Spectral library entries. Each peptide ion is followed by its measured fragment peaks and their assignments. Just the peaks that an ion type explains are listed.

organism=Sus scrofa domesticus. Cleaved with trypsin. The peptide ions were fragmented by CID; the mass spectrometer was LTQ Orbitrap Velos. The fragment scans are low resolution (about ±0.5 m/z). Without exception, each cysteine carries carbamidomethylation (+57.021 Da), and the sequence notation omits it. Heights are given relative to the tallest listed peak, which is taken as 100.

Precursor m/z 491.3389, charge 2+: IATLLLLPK
[
157.3: 11 a2
185.1: 45 b2
244.2: 96 y2
286.3: 37 b3
357.4: 79 y3
358.4: 21 y3 M+1
399.4: 17 b4 or y7++
435.3: 7 y8++
494.4: 26 b5-H2O
512.4: 22 b5
583.5: 87 y5
625.6: 21 b6
696.6: 72 y6
738.6: 14 b7
797.6: 100 y7
]
Confidence: 0.99

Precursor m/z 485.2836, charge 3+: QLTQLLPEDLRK
[
214.2: 9 a2
379.4: 100 y6++
435.9: 24 y7++
453.4: 12 b8-H2O++ or b4-H2O
454.3: 14 b4-NH3
531.4: 8 y4
556.3: 17 y9++ or a5
566.3: 48 b5-H2O
567.3: 22 b5-H2O M+1
584.4: 3 b5
607.0: 31 y10++
679.5: 17 b6-H2O
680.5: 8 b6-H2O M+1
757.5: 46 y6
758.6: 22 y6 M+1
]
Confidence: 0.99

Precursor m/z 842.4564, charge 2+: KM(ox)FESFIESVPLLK
[
276.2: 7 b2
452.3: 8 y4-H2O
470.4: 100 y4
471.4: 23 y4 M+1
656.5: 19 y6
767.5: 8 y7-H2O
785.5: 25 y7
786.6: 32 b6
787.5: 9 b6 M+1
898.7: 19 y8
899.5: 15 b7
900.6: 6 b7 M+1
1027.6: 6 y9-H2O
1028.5: 17 b8
1029.6: 6 b8 M+1
1045.6: 11 y9
1114.7: 9 y10-H2O
1132.7: 31 y10
1133.8: 22 y10 M+1
1196.6: 9 b10-H2O
1214.6: 31 b10
1215.7: 12 b10 M+1
1262.0: 22 y11
1262.9: 6 y11 M+1
1408.9: 21 y12
1409.9: 11 y12 M+1
1424.9: 8 b12
1555.9: 12 y13
]
Confidence: 0.99